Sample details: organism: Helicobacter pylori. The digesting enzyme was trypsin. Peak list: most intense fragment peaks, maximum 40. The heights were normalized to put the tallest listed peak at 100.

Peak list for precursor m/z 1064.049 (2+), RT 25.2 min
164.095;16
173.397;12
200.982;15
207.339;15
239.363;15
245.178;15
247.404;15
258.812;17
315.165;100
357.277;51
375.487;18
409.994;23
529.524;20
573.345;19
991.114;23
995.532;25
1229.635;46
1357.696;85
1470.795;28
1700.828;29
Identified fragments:
y(5) 573.345
y(8) 995.532
y(10) 1229.635
y(11) 1357.696
y(12) 1470.795
b(3) 315.165
Assignment: NSLLDNIQAYFFQAQNIK
P(correct): 90%
PTMs: none
Formula: C97H147N25O29
Share of listed intensity explained: 52%
Cleavages seen: 6 of 17
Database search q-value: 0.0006
Precursor neutral mass: 2126.083 Da
Stretches of unproven order: N1-L3, L4-N6, A9-Y10, F11-Q13, A14-K18